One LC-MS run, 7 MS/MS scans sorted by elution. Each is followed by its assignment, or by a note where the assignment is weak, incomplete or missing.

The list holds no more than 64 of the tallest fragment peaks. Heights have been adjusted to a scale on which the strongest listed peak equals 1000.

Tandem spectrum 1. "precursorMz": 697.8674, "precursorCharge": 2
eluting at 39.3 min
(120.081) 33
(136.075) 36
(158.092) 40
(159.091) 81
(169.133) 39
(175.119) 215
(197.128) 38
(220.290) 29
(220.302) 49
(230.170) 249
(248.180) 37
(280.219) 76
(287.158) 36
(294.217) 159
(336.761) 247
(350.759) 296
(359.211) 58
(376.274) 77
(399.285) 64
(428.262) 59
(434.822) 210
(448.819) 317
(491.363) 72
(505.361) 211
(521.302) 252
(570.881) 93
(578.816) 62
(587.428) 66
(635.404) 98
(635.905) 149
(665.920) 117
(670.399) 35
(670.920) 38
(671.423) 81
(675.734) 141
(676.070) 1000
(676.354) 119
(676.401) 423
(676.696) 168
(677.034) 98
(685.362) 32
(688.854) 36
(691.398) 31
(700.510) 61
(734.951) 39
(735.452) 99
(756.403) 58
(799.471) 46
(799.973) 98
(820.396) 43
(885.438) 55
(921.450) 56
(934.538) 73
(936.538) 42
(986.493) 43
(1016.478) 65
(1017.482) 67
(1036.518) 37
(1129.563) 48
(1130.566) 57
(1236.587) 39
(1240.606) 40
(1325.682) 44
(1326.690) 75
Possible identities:
#1 (+229.16)-EAEQFSWLR [90%]
PTMs: a TMT 6/10/11-plex tag on the N-terminus; Molecular formula: C61[13C]4H96N15[15N]O18; Matched intensity: 12%; Bond coverage: 3 of 8
Marked peaks:
(120.081) 33 [Imm-F]
(136.075) 36 [n/a]
(158.092) 40 [y1-NH3]
(159.091) 81 [Imm-W]
(169.133) 39 [n/a]
(175.119) 215 [y1]
(197.128) 38 [n/a]
(220.290) 29 [n/a]
(220.302) 49 [n/a]
(230.170) 249 [whole tag]
(248.180) 37 [n/a]
(280.219) 76 [n/a]
(287.158) 36 [n/a]
(294.217) 159 [n/a]
(336.761) 247 [n/a]
(350.759) 296 [n/a]
(359.211) 58 [b1]
(376.274) 77 [n/a]
(399.285) 64 [n/a]
(428.262) 59 [n/a]
(434.822) 210 [n/a]
(448.819) 317 [n/a]
(491.363) 72 [n/a]
(505.361) 211 [n/a]
(521.302) 252 [n/a]
(570.881) 93 [n/a]
(578.816) 62 [n/a]
(587.428) 66 [n/a]
(635.404) 98 [n/a]
(635.905) 149 [n/a]
(665.920) 117 [n/a]
(670.399) 35 [n/a]
(670.920) 38 [n/a]
(671.423) 81 [n/a]
(675.734) 141 [n/a]
(676.070) 1000 [n/a]
(676.354) 119 [n/a]
(676.401) 423 [n/a]
(676.696) 168 [n/a]
(677.034) 98 [n/a]
(685.362) 32 [n/a]
(688.854) 36 [precursor-H2O++]
(691.398) 31 [n/a]
(700.510) 61 [n/a]
(734.951) 39 [n/a]
(735.452) 99 [n/a]
(756.403) 58 [n/a]
(799.471) 46 [n/a]
(799.973) 98 [n/a]
(820.396) 43 [n/a]
(885.438) 55 [n/a]
(921.450) 56 [b6]
(934.538) 73 [n/a]
(936.538) 42 [n/a]
(986.493) 43 [n/a]
(1016.478) 65 [n/a]
(1017.482) 67 [n/a]
(1036.518) 37 [y8]
(1129.563) 48 [n/a]
(1130.566) 57 [n/a]
(1236.587) 39 [n/a]
(1240.606) 40 [n/a]
(1325.682) 44 [n/a]
(1326.690) 75 [n/a]

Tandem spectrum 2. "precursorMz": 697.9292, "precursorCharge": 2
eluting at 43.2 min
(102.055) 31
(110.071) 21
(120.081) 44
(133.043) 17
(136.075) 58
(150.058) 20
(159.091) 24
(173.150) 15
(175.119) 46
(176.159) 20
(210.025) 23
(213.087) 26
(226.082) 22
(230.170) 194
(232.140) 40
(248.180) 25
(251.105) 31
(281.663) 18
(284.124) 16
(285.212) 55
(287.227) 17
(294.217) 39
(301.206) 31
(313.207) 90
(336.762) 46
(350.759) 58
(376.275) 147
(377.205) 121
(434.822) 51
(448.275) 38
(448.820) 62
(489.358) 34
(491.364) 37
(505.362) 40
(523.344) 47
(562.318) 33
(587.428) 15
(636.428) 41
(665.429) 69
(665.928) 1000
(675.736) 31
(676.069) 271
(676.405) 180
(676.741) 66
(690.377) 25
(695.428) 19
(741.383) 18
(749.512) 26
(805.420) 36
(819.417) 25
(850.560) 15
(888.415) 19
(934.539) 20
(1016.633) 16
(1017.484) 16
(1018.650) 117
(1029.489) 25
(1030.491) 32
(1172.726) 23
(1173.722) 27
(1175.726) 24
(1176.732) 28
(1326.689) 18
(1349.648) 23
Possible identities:
#1 (+229.16)-M(+15.99)PATILFK(+229.16) [90%]
PTMs: a TMT 6/10/11-plex tag on the N-terminus, oxidation on M1 and a TMT 6/10/11-plex tag on K8; Molecular formula: C60[13C]8H113N11[15N]2O15S; Matched intensity: 46%; Bond coverage: 6 of 7
Marked peaks:
(102.055) 31 [n/a]
(110.071) 21 [n/a]
(120.081) 44 [Imm-F]
(133.043) 17 [n/a]
(136.075) 58 [n/a]
(150.058) 20 [n/a]
(159.091) 24 [n/a]
(173.150) 15 [n/a]
(175.119) 46 [n/a]
(176.159) 20 [n/a]
(210.025) 23 [n/a]
(213.087) 26 [n/a]
(226.082) 22 [n/a]
(230.170) 194 [whole tag]
(232.140) 40 [n/a]
(248.180) 25 [n/a]
(251.105) 31 [n/a]
(281.663) 18 [n/a]
(284.124) 16 [n/a]
(285.212) 55 [n/a]
(287.227) 17 [n/a]
(294.217) 39 [n/a]
(301.206) 31 [n/a]
(313.207) 90 [n/a]
(336.762) 46 [n/a]
(350.759) 58 [n/a]
(376.275) 147 [y1]
(377.205) 121 [b1]
(434.822) 51 [n/a]
(448.275) 38 [n/a]
(448.820) 62 [n/a]
(489.358) 34 [n/a]
(491.364) 37 [n/a]
(505.362) 40 [n/a]
(523.344) 47 [y2]
(562.318) 33 [n/a]
(587.428) 15 [n/a]
(636.428) 41 [y3]
(665.429) 69 [n/a]
(665.928) 1000 [precursor-CH4SO++]
(675.736) 31 [n/a]
(676.069) 271 [n/a]
(676.405) 180 [n/a]
(676.741) 66 [n/a]
(690.377) 25 [n/a]
(695.428) 19 [b5-CH4SO]
(741.383) 18 [n/a]
(749.512) 26 [y4]
(805.420) 36 [n/a]
(819.417) 25 [n/a]
(850.560) 15 [y5]
(888.415) 19 [n/a]
(934.539) 20 [n/a]
(1016.633) 16 [n/a]
(1017.484) 16 [n/a]
(1018.650) 117 [y7]
(1029.489) 25 [n/a]
(1030.491) 32 [n/a]
(1172.726) 23 [n/a]
(1173.722) 27 [n/a]
(1175.726) 24 [n/a]
(1176.732) 28 [n/a]
(1326.689) 18 [n/a]
(1349.648) 23 [n/a]

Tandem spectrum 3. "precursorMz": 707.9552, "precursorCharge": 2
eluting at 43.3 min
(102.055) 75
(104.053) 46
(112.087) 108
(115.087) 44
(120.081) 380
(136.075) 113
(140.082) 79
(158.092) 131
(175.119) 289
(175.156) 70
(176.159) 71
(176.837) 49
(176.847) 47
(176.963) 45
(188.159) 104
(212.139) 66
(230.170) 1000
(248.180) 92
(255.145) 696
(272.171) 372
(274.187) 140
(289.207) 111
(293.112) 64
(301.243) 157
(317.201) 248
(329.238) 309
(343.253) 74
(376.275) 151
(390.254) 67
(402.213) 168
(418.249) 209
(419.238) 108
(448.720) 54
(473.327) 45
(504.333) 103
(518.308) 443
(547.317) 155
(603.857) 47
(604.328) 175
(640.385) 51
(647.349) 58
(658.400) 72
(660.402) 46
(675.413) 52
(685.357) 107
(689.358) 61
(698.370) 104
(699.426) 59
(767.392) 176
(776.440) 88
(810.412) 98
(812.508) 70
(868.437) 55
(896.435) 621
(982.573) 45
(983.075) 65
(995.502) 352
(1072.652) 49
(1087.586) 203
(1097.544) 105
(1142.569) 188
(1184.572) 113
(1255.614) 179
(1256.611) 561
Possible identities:
#1 (+229.16)-INELLVQK(+229.16) [70%]
#2 (+229.16)-IEQVLVQK(+229.16) [20%]
Marked peaks for the first candidate:
(102.055) 75 [Imm-E]
(104.053) 46 [n/a]
(112.087) 108 [n/a]
(115.087) 44 [n/a]
(120.081) 380 [n/a]
(136.075) 113 [n/a]
(140.082) 79 [n/a]
(158.092) 131 [n/a]
(175.119) 289 [n/a]
(175.156) 70 [n/a]
(176.159) 71 [n/a]
(176.837) 49 [n/a]
(176.847) 47 [n/a]
(176.963) 45 [n/a]
(188.159) 104 [n/a]
(212.139) 66 [n/a]
(230.170) 1000 [whole tag]
(248.180) 92 [n/a]
(255.145) 696 [n/a]
(272.171) 372 [n/a]
(274.187) 140 [n/a]
(289.207) 111 [n/a]
(293.112) 64 [n/a]
(301.243) 157 [n/a]
(317.201) 248 [n/a]
(329.238) 309 [n/a]
(343.253) 74 [b1]
(376.275) 151 [y1]
(390.254) 67 [n/a]
(402.213) 168 [n/a]
(418.249) 209 [n/a]
(419.238) 108 [n/a]
(448.720) 54 [n/a]
(473.327) 45 [n/a]
(504.333) 103 [y2]
(518.308) 443 [n/a]
(547.317) 155 [n/a]
(603.857) 47 [n/a]
(604.328) 175 [n/a]
(640.385) 51 [n/a]
(647.349) 58 [n/a]
(658.400) 72 [n/a]
(660.402) 46 [n/a]
(675.413) 52 [n/a]
(685.357) 107 [n/a]
(689.358) 61 [n/a]
(698.370) 104 [n/a]
(699.426) 59 [b4]
(767.392) 176 [n/a]
(776.440) 88 [n/a]
(810.412) 98 [n/a]
(812.508) 70 [b5]
(868.437) 55 [n/a]
(896.435) 621 [n/a]
(982.573) 45 [n/a]
(983.075) 65 [n/a]
(995.502) 352 [n/a]
(1072.652) 49 [y7]
(1087.586) 203 [n/a]
(1097.544) 105 [n/a]
(1142.569) 188 [n/a]
(1184.572) 113 [n/a]
(1255.614) 179 [n/a]
(1256.611) 561 [n/a]

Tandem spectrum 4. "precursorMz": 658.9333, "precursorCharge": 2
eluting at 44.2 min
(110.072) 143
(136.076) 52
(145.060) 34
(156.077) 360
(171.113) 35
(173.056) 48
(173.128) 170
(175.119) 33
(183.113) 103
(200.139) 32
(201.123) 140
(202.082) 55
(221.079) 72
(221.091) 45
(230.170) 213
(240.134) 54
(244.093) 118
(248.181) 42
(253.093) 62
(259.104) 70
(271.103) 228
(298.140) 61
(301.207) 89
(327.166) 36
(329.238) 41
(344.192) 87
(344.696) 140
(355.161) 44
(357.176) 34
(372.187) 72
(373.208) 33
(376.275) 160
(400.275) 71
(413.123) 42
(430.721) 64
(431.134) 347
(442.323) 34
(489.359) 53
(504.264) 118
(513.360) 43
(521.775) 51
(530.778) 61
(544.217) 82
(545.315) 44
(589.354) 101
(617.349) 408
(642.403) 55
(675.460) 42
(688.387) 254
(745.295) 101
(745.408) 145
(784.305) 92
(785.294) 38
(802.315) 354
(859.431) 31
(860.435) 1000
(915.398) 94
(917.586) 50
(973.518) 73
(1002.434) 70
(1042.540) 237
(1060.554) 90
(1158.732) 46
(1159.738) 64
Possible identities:
#1 (+229.16)-AVLESVLK(+229.16) [90%]
PTMs: a TMT 6/10/11-plex tag on the N-terminus and a TMT 6/10/11-plex tag on K8; Molecular formula: C55[13C]8H111N11[15N]2O16; Matched intensity: 11%; Bond coverage: 6 of 7
Marked peaks:
(110.072) 143 [n/a]
(136.076) 52 [n/a]
(145.060) 34 [n/a]
(156.077) 360 [n/a]
(171.113) 35 [n/a]
(173.056) 48 [n/a]
(173.128) 170 [n/a]
(175.119) 33 [n/a]
(183.113) 103 [n/a]
(200.139) 32 [n/a]
(201.123) 140 [n/a]
(202.082) 55 [n/a]
(221.079) 72 [n/a]
(221.091) 45 [n/a]
(230.170) 213 [whole tag]
(240.134) 54 [n/a]
(244.093) 118 [n/a]
(248.181) 42 [n/a]
(253.093) 62 [n/a]
(259.104) 70 [n/a]
(271.103) 228 [n/a]
(298.140) 61 [n/a]
(301.207) 89 [b1]
(327.166) 36 [n/a]
(329.238) 41 [n/a]
(344.192) 87 [n/a]
(344.696) 140 [n/a]
(355.161) 44 [n/a]
(357.176) 34 [n/a]
(372.187) 72 [n/a]
(373.208) 33 [n/a]
(376.275) 160 [y1]
(400.275) 71 [b2]
(413.123) 42 [n/a]
(430.721) 64 [n/a]
(431.134) 347 [n/a]
(442.323) 34 [n/a]
(489.359) 53 [y2]
(504.264) 118 [n/a]
(513.360) 43 [b3]
(521.775) 51 [n/a]
(530.778) 61 [n/a]
(544.217) 82 [n/a]
(545.315) 44 [n/a]
(589.354) 101 [n/a]
(617.349) 408 [n/a]
(642.403) 55 [b4]
(675.460) 42 [y4]
(688.387) 254 [n/a]
(745.295) 101 [n/a]
(745.408) 145 [n/a]
(784.305) 92 [n/a]
(785.294) 38 [n/a]
(802.315) 354 [n/a]
(859.431) 31 [n/a]
(860.435) 1000 [n/a]
(915.398) 94 [n/a]
(917.586) 50 [y6]
(973.518) 73 [n/a]
(1002.434) 70 [n/a]
(1042.540) 237 [n/a]
(1060.554) 90 [n/a]
(1158.732) 46 [n/a]
(1159.738) 64 [n/a]

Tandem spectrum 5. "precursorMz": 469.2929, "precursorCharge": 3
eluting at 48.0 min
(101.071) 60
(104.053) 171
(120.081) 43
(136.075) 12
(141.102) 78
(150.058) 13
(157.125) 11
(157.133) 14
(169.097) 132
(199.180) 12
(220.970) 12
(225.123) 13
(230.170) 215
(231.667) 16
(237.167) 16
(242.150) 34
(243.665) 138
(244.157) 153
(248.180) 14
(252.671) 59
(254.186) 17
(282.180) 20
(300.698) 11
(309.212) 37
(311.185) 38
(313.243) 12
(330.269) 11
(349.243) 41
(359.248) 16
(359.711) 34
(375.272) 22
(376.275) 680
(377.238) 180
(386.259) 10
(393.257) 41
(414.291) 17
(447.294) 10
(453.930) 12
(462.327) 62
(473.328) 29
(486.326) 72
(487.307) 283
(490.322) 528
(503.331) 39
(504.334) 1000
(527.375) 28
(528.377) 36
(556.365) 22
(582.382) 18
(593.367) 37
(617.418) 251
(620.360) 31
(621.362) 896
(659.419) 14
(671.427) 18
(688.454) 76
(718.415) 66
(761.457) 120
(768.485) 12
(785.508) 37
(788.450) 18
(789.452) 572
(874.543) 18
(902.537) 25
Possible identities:
#1 (+229.16)-FIMPAIQK(+229.16) [99%]
PTMs: a TMT 6/10/11-plex tag on the N-terminus and a TMT 6/10/11-plex tag on K8; Molecular formula: C61[13C]8H114N12[15N]2O14S; Matched intensity: 90%; Bond coverage: 7 of 7
Marked peaks:
(101.071) 60 [Imm-Q]
(104.053) 171 [Imm-M]
(120.081) 43 [Imm-F]
(136.075) 12 [n/a]
(141.102) 78 [internal PA-CO]
(150.058) 13 [n/a]
(157.125) 11 [n/a]
(157.133) 14 [n/a]
(169.097) 132 [internal PA]
(199.180) 12 [n/a]
(220.970) 12 [n/a]
(225.123) 13 [n/a]
(230.170) 215 [whole tag]
(231.667) 16 [n/a]
(237.167) 16 [n/a]
(242.150) 34 [internal IQ]
(243.665) 138 [n/a]
(244.157) 153 [y2-NH3++]
(248.180) 14 [n/a]
(252.671) 59 [y2++]
(254.186) 17 [n/a]
(282.180) 20 [internal PAI]
(300.698) 11 [y3-NH3++]
(309.212) 37 [y3++]
(311.185) 38 [n/a]
(313.243) 12 [n/a]
(330.269) 11 [n/a]
(349.243) 41 [a1]
(359.248) 16 [y1-NH3]
(359.711) 34 [n/a]
(375.272) 22 [n/a]
(376.275) 680 [y1]
(377.238) 180 [b1]
(386.259) 10 [n/a]
(393.257) 41 [y5++]
(414.291) 17 [n/a]
(447.294) 10 [n/a]
(453.930) 12 [n/a]
(462.327) 62 [a2]
(473.328) 29 [n/a]
(486.326) 72 [y2-H2O]
(487.307) 283 [y2-NH3]
(490.322) 528 [b2]
(503.331) 39 [n/a]
(504.334) 1000 [y2]
(527.375) 28 [n/a]
(528.377) 36 [n/a]
(556.365) 22 [n/a]
(582.382) 18 [n/a]
(593.367) 37 [a3]
(617.418) 251 [y3]
(620.360) 31 [n/a]
(621.362) 896 [b3]
(659.419) 14 [n/a]
(671.427) 18 [y4-NH3]
(688.454) 76 [y4]
(718.415) 66 [b4]
(761.457) 120 [a5]
(768.485) 12 [y5-NH3]
(785.508) 37 [y5]
(788.450) 18 [n/a]
(789.452) 572 [b5]
(874.543) 18 [a6]
(902.537) 25 [b6]

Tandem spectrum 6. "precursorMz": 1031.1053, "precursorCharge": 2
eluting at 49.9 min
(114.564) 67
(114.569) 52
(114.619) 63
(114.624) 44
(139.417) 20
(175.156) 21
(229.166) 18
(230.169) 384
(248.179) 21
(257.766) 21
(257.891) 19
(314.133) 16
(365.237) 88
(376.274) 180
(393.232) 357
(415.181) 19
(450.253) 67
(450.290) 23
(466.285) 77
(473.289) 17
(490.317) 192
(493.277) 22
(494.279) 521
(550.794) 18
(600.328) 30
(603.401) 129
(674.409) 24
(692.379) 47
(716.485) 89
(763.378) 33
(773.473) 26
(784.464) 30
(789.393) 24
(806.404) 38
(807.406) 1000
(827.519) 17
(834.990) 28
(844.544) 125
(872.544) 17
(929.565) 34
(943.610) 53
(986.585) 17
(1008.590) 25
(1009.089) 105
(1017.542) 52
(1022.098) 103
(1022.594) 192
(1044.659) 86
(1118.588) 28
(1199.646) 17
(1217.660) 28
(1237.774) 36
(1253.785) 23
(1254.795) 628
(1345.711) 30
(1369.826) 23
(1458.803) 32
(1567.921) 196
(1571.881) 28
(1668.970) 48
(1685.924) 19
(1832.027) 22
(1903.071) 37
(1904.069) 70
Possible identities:
#1 (+229.16)-YTPTDPITVQLLNK(+229.16) [99%]
PTMs: a TMT 6/10/11-plex tag on the N-terminus and a TMT 6/10/11-plex tag on K14; Molecular formula: C89[13C]8H159N19[15N]2O27; Matched intensity: 84%; Bond coverage: 11 of 13
Marked peaks:
(114.564) 67 [n/a]
(114.569) 52 [n/a]
(114.619) 63 [n/a]
(114.624) 44 [n/a]
(139.417) 20 [n/a]
(175.156) 21 [n/a]
(229.166) 18 [n/a]
(230.169) 384 [whole tag]
(248.179) 21 [n/a]
(257.766) 21 [n/a]
(257.891) 19 [n/a]
(314.133) 16 [internal PTD]
(365.237) 88 [a1]
(376.274) 180 [y1]
(393.232) 357 [b1]
(415.181) 19 [internal TPTD]
(450.253) 67 [n/a]
(450.290) 23 [n/a]
(466.285) 77 [a2]
(473.289) 17 [y2-NH3]
(490.317) 192 [y2]
(493.277) 22 [n/a]
(494.279) 521 [b2]
(550.794) 18 [n/a]
(600.328) 30 [n/a]
(603.401) 129 [y3]
(674.409) 24 [n/a]
(692.379) 47 [b4]
(716.485) 89 [y4]
(763.378) 33 [n/a]
(773.473) 26 [n/a]
(784.464) 30 [y12++]
(789.393) 24 [b5-H2O]
(806.404) 38 [n/a]
(807.406) 1000 [b5]
(827.519) 17 [y5-NH3]
(834.990) 28 [y13++]
(844.544) 125 [y5]
(872.544) 17 [n/a]
(929.565) 34 [n/a]
(943.610) 53 [y6]
(986.585) 17 [n/a]
(1008.590) 25 [n/a]
(1009.089) 105 [n/a]
(1017.542) 52 [b7]
(1022.098) 103 [precursor-H2O++]
(1022.594) 192 [precursor-NH3++]
(1044.659) 86 [y7]
(1118.588) 28 [b8]
(1199.646) 17 [b9-H2O]
(1217.660) 28 [b9]
(1237.774) 36 [y9-NH3]
(1253.785) 23 [n/a]
(1254.795) 628 [y9]
(1345.711) 30 [b10]
(1369.826) 23 [y10]
(1458.803) 32 [b11]
(1567.921) 196 [y12]
(1571.881) 28 [b12]
(1668.970) 48 [y13]
(1685.924) 19 [b13]
(1832.027) 22 [n/a]
(1903.071) 37 [n/a]
(1904.069) 70 [n/a]

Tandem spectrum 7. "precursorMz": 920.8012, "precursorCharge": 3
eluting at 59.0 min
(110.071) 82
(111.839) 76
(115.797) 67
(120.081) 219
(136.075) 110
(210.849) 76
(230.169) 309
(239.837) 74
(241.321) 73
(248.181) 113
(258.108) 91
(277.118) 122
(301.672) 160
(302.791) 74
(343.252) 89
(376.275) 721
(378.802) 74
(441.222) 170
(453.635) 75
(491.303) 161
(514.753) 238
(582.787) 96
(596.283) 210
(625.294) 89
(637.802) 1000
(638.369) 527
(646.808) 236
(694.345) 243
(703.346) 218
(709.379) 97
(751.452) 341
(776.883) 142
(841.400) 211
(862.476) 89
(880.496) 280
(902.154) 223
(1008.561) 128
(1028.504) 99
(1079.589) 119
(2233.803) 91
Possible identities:
#1 (+229.16)-DHAGVGDFYTLFEAQEIFDK(+229.16) [99%]
PTMs: a TMT 6/10/11-plex tag on the N-terminus and a TMT 6/10/11-plex tag on K20; Molecular formula: C122[13C]8H188N26[15N]2O38; Matched intensity: 80%; Bond coverage: 14 of 19
Marked peaks:
(110.071) 82 [Imm-H]
(111.839) 76 [n/a]
(115.797) 67 [n/a]
(120.081) 219 [Imm-F]
(136.075) 110 [Imm-Y]
(210.849) 76 [n/a]
(230.169) 309 [whole tag]
(239.837) 74 [n/a]
(241.321) 73 [n/a]
(248.181) 113 [n/a]
(258.108) 91 [internal QE]
(277.118) 122 [internal FE]
(301.672) 160 [n/a]
(302.791) 74 [n/a]
(343.252) 89 [n/a]
(376.275) 721 [y1]
(378.802) 74 [n/a]
(441.222) 170 [b7++]
(453.635) 75 [n/a]
(491.303) 161 [y2]
(514.753) 238 [b8++]
(582.787) 96 [n/a]
(596.283) 210 [b9++]
(625.294) 89 [n/a]
(637.802) 1000 [b10-H2O++]
(638.369) 527 [y3]
(646.808) 236 [b10++]
(694.345) 243 [b11-H2O++]
(703.346) 218 [b11++]
(709.379) 97 [b5]
(751.452) 341 [y4]
(776.883) 142 [b12++]
(841.400) 211 [b13++]
(862.476) 89 [n/a]
(880.496) 280 [y5]
(902.154) 223 [n/a]
(1008.561) 128 [y6]
(1028.504) 99 [b8]
(1079.589) 119 [y7]
(2233.803) 91 [n/a]

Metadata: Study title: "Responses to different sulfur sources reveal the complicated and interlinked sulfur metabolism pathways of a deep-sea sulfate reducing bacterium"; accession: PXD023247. The sample material stems from Oceanidesulfovibrio marinus. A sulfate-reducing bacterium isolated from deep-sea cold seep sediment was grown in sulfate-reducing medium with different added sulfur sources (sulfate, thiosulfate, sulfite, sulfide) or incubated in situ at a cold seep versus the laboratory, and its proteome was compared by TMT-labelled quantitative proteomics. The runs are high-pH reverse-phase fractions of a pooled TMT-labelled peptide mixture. Conditions of this sample: run type: fraction series; strain: CS1; material: cells. The proteins were cleaved with trypsin. MS/MS on Q Exactive Plus, fragmentation by HCD.